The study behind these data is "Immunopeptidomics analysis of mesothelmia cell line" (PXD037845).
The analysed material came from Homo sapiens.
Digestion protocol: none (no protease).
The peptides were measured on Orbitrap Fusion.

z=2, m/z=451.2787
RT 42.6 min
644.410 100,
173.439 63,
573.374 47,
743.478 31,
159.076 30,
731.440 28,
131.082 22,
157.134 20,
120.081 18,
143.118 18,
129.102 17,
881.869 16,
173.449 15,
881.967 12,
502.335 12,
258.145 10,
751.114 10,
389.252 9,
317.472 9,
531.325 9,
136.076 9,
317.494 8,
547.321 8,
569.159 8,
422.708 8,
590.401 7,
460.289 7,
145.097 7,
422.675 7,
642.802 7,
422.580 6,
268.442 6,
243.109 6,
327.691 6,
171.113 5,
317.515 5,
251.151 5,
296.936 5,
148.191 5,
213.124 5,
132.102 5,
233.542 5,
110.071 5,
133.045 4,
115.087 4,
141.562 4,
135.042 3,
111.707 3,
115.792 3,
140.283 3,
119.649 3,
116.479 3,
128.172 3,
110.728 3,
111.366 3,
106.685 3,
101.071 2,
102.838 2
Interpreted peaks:
131.08: a2
132.10: y1
159.08: b2
258.15: b3
389.25: y3
502.34: y4
573.37: y5
644.41: y6
743.48: y7
Likeliest peptide: SAVAAIRTL, probability 99%
Modifications: none
Calculated mass: 900.5393 Da
Bond coverage: 6 of 8
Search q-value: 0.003
Source protein: Translation initiation factor eIF2B subunit alpha (EIF2B1, Q14232)
Protein positions: 22-30
Measured neutral mass: 900.543 Da
Residues whose order the peaks leave open: S1-A2, R7-T8